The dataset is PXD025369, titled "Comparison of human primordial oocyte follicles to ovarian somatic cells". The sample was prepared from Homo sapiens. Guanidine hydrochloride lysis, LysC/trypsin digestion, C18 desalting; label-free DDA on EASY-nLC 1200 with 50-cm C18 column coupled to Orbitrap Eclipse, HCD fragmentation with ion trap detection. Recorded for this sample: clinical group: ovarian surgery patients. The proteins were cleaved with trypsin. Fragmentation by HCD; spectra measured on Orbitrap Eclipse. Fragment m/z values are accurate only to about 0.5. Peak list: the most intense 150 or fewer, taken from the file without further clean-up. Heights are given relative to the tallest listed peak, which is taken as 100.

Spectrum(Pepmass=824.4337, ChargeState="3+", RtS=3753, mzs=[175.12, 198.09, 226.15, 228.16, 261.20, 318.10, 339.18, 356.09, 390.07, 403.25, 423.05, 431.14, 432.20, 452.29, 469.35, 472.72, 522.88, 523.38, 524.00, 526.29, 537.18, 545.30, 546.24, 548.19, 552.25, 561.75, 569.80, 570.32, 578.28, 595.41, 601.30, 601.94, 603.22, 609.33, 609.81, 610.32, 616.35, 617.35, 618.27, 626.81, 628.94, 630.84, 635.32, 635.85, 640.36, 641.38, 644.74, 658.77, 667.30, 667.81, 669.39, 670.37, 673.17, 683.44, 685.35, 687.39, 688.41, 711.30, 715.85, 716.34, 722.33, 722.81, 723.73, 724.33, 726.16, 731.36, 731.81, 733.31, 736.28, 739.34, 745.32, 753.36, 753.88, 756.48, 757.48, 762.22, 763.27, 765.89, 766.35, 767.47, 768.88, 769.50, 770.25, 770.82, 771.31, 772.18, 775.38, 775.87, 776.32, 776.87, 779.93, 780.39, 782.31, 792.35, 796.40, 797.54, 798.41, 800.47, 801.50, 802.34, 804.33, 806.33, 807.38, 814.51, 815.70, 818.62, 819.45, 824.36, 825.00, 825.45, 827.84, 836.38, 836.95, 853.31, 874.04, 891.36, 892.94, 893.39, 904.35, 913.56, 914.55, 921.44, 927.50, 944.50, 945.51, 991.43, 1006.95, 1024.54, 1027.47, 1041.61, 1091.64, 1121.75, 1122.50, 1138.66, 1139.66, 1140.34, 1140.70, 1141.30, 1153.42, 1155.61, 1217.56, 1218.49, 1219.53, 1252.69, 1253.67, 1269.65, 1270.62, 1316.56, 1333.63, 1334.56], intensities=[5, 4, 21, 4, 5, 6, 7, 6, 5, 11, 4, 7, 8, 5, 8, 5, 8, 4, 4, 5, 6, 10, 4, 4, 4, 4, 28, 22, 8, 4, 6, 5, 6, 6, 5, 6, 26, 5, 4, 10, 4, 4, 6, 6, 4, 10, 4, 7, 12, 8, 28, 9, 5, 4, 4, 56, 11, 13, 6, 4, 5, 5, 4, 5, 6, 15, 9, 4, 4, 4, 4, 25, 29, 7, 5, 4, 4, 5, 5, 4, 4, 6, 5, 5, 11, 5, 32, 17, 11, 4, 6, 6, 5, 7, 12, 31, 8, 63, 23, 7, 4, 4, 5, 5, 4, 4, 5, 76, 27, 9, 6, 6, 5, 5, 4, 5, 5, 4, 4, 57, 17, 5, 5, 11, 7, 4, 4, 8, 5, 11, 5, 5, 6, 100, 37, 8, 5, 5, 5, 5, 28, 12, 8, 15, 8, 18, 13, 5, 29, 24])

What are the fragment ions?
175.12 → y1
432.20 → y3
545.30 → y4
616.35 → y5
687.39 → y6
800.47 → y7
913.56 → y8
1041.61 → y9
1138.66 → y10
569.80 → y10++
1252.69 → y11
626.81 → y11++
228.16 → b2
469.35 → b4
570.32 → b5
669.39 → b6
797.54 → b7
944.50 → b8
610.32 → b10++
1333.63 → b11
667.30 → b11++
1024.54 → y9-NH3
339.18 → b3-NH3
452.29 → b4-NH3
927.50 → b8-NH3
641.38 → a6
617.35 → y5 M+1
688.41 → y6 M+1
798.41 → b7 M+1
801.50 → y7 M+1
914.55 → y8 M+1
945.51 → b8 M+1
1139.66 → y10 M+1
1253.67 → y11 M+1
1334.56 → b11 M+1

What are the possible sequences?
ARQLTVQM(ox)M(ox)QNPQILAALQER, 99%

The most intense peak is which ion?
m/z 1138.66 = y10; the last 10 residues (PQILAALQER), charge 1+.

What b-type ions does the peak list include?
b2, b4, b5, b6, b7, b8, b10 and b11.

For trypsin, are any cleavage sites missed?
1, located after R2.